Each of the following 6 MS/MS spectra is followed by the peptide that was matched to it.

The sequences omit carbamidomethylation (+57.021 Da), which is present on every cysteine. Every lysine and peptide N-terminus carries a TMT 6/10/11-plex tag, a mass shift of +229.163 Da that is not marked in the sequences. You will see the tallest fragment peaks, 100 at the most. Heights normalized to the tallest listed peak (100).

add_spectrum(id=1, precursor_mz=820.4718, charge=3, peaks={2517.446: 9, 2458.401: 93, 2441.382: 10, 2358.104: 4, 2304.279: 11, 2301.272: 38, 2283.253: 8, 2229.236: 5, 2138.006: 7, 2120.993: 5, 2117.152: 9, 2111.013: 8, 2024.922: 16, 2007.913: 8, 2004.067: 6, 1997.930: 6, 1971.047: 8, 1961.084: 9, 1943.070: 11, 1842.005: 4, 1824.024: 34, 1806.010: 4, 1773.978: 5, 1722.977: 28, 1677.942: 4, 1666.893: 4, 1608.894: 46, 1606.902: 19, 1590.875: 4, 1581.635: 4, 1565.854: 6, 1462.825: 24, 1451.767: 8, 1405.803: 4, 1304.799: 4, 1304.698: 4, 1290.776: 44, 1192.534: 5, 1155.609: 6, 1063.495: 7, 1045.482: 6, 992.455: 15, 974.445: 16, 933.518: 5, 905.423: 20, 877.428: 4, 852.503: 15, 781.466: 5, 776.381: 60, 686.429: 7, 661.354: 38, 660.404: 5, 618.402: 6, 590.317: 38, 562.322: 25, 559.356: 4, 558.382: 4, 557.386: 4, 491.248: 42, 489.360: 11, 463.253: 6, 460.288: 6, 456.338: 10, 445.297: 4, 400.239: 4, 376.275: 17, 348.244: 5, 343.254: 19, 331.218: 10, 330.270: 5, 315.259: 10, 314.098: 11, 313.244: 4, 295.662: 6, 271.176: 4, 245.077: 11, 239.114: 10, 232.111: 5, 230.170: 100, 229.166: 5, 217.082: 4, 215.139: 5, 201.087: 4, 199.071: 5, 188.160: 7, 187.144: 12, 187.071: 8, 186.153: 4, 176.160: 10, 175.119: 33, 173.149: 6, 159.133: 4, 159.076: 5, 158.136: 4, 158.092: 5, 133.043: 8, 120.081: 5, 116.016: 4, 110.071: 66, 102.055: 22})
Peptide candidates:
- LLTEFNKSTDAYELK (0.99)
Cleavages seen: 10 of 14; Stretches of unproven order: F5-K7, S8-D10
Ions assigned: imm. E = 102.06; imm. F = 120.08; cleaved tag = 230.17; a1 = 315.26; b1 = 343.25; y1 = 376.28; b2 = 456.34; y2 = 489.36; b3 = 557.39; y3 = 618.40; b4 = 686.43; y4 = 781.47; y5 = 852.50; y8 = 1155.61; b7 = 1304.80; b10-NH3 = 1590.88; y10-H2O = 1608.89; y11 = 1773.98; b12 = 1842.01; b13 = 1971.05; y13 = 2004.07; y14 = 2117.15

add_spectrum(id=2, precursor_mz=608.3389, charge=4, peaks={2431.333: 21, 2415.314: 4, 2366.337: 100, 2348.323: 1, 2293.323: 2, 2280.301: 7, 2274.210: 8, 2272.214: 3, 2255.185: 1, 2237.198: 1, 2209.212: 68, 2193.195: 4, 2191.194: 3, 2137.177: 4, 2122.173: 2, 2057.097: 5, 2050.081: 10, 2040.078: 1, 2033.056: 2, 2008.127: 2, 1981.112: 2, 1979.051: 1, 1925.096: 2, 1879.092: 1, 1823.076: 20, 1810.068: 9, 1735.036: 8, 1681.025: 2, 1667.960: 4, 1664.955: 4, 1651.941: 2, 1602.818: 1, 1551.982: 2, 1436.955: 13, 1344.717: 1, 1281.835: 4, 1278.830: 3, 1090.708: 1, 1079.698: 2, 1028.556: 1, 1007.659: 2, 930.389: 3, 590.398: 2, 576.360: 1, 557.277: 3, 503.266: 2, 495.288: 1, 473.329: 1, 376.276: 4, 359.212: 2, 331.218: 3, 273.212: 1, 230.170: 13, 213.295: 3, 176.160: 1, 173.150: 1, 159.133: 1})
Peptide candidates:
- EM(+15.99)DEEDKAFKQK (0.90)
Cleavages seen: 8 of 11; Stretches of unproven order: A8-Q11
Ions assigned: cleaved tag = 230.17; a1 = 331.22; b1 = 359.21; y1 = 376.28; b3-CH4SO = 557.28; b6-CH4SO = 930.39; y5 = 1079.70; y6 = 1436.96; y7 = 1551.98; y8 = 1681.03; y9 = 1810.07; y10 = 1925.10; y11-CH4SO = 2008.13

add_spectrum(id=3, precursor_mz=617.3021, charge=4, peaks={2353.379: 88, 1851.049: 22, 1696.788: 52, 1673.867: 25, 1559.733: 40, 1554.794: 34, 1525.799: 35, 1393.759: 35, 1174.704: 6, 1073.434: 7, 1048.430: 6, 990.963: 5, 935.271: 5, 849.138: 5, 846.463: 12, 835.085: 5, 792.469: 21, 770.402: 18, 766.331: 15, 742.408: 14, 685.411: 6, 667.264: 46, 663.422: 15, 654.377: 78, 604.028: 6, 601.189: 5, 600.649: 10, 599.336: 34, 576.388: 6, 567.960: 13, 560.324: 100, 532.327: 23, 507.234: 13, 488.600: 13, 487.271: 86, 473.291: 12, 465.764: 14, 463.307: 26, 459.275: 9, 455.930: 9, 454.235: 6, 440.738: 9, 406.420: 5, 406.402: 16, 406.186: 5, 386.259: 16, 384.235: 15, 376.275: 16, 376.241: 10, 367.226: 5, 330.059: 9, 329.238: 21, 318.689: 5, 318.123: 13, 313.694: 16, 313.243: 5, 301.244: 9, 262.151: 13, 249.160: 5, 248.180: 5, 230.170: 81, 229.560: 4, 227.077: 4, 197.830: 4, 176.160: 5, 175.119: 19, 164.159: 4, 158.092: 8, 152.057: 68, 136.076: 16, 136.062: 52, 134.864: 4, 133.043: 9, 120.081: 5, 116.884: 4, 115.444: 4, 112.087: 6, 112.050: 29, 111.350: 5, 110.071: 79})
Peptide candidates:
- EQPWHKECFVCTACR (0.99)
Cleavages seen: 9 of 14; Stretches of unproven order: E1-Q2, P3-W4, K6-E7, C8-F9, A13-C14
Ions assigned: imm. H = 110.07; imm. R-NH3 = 112.09; imm. F = 120.08; imm. C(cam) = 133.04; y1-NH3 = 158.09; y1 = 175.12; cleaved tag = 230.17; y2-NH3 = 318.12; y3 = 406.19; b5++ = 454.24; a2 = 459.28; b2 = 487.27; y4 = 507.23; b10+++ = 600.65; y5 = 667.26; a4 = 742.41; y6 = 766.33; b4 = 770.40; y8 = 1073.43; b7 = 1393.76; y10 = 1559.73; y11 = 1696.79

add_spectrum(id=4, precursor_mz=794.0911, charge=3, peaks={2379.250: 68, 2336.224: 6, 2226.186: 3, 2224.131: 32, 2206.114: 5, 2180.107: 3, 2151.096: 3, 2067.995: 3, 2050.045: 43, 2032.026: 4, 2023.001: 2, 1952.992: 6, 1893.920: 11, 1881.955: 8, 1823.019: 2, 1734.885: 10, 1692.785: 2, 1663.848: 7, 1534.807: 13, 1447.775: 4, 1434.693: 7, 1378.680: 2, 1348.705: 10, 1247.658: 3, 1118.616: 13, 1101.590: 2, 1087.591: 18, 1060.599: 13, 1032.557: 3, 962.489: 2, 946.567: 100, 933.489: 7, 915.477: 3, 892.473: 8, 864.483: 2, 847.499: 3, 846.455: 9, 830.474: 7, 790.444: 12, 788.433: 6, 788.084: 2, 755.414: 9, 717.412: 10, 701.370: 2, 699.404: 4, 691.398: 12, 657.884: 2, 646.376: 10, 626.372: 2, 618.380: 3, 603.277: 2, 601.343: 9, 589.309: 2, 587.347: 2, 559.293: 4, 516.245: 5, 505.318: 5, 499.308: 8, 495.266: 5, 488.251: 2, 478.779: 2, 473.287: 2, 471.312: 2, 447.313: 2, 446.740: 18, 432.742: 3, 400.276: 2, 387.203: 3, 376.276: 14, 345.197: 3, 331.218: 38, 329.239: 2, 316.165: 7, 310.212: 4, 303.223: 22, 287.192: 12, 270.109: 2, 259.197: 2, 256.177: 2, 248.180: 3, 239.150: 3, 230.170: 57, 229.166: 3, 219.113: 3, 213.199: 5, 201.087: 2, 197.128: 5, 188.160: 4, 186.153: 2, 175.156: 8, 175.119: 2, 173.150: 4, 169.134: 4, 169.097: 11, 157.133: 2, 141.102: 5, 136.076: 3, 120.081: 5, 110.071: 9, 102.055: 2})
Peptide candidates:
- TPAFAESVTEGDVRWEK (0.99)
Cleavages seen: 15 of 16; Stretches of unproven order: G11-D12
Ions assigned: imm. E = 102.06; imm. F = 120.08; internal-PA-CO = 141.10; internal-PA = 169.10; internal-AE = 201.09; internal-AF = 219.11; cleaved tag = 230.17; internal-VR = 256.18; a1 = 303.22; internal-PAF = 316.17; b1 = 331.22; y1 = 376.28; internal-PAFA = 387.20; a2 = 400.28; a3 = 471.31; b3 = 499.31; y2 = 505.32; internal-PAFAE = 516.25; internal-PAFAES = 603.28; a4 = 618.38; b4 = 646.38; y3 = 691.40; b5-H2O = 699.40; b5 = 717.41; prec-H2O+++ = 788.08; y4-NH3 = 830.47; b6 = 846.46; y4 = 847.50; b7-H2O = 915.48; b7 = 933.49; y5 = 946.57; b8 = 1032.56; y7-NH3 = 1101.59; y7 = 1118.62; y8 = 1247.66; y9 = 1348.71; b12 = 1434.69; y10 = 1447.78; y11 = 1534.81; y12 = 1663.85; y13 = 1734.89; y14 = 1881.96; y15 = 1952.99; y16-H2O = 2032.03; y16 = 2050.05

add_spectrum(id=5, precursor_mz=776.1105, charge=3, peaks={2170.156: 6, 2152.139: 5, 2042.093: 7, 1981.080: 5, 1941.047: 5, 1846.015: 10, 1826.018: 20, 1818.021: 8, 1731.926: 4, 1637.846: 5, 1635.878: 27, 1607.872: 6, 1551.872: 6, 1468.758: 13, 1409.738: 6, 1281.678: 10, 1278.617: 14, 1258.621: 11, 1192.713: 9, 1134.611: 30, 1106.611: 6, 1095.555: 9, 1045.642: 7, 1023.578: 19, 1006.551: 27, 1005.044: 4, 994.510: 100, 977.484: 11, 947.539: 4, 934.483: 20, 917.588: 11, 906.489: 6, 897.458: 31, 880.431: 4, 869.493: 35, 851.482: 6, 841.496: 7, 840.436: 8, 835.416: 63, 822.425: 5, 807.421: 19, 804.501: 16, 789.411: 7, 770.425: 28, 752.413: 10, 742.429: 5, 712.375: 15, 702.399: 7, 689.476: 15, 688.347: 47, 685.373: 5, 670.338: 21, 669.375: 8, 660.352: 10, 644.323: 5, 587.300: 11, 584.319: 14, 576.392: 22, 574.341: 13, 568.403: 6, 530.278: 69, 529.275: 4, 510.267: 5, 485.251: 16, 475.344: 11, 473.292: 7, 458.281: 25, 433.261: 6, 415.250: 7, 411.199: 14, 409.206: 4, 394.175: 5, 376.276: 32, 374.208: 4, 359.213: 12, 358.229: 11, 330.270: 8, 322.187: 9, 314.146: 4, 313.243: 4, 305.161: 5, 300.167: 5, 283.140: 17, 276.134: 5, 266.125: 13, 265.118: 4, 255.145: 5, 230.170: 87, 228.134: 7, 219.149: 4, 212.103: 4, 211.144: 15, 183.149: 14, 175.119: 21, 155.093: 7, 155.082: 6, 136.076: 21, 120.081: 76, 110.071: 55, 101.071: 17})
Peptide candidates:
- EVPNTVHQFQLDITVK (0.99)
Cleavages seen: 14 of 15; Stretches of unproven order: P3-N4
Ions assigned: imm. Q = 101.07; imm. H = 110.07; imm. F = 120.08; cleaved tag = 230.17; b1 = 359.21; y1 = 376.28; b2 = 458.28; y2 = 475.34; y3 = 576.39; b4 = 669.38; y4 = 689.48; a5 = 742.43; b5-H2O = 752.41; b5 = 770.43; y5 = 804.50; a6 = 841.50; b6-H2O = 851.48; b6 = 869.49; y6 = 917.59; b7 = 1006.55; y7 = 1045.64; a8 = 1106.61; b8 = 1134.61; y8 = 1192.71; b9 = 1281.68; b10 = 1409.74; b12 = 1637.85

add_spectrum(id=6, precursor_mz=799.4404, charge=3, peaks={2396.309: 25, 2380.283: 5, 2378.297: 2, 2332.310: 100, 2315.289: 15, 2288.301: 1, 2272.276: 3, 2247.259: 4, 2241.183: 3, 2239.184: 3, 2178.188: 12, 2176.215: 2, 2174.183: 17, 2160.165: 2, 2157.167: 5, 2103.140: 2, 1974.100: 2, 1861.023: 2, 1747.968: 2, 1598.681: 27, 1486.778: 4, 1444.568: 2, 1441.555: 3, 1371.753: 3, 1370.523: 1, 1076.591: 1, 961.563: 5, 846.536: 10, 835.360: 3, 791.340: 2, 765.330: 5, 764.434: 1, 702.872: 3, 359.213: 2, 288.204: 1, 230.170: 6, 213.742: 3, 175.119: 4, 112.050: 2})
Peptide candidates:
- EISM(+15.99)QKEDDSKNLR (0.90)
Cleavages seen: 6 of 13; Stretches of unproven order: I2-E7, S10-N12
Ions assigned: y1 = 175.12; cleaved tag = 230.17; y2 = 288.20; b1 = 359.21; y5 = 846.54; y6 = 961.56; y7 = 1076.59; b8-CH4SO = 1371.75; b9-CH4SO = 1486.78; y12-CH4SO = 1861.02; y13-CH4SO = 1974.10; prec = 2396.31

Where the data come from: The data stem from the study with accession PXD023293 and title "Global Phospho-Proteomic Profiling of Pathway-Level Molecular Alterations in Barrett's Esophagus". Source organism: Homo sapiens. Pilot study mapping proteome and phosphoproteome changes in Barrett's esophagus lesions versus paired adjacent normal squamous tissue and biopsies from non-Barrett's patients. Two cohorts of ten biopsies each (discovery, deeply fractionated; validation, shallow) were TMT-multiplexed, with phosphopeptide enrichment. The proteins underwent trypsin digestion. The mass spectrometer was Q Exactive HF-X. Peaks come from MaxQuant's processed lists, in which most multiply charged fragments are given as 1+.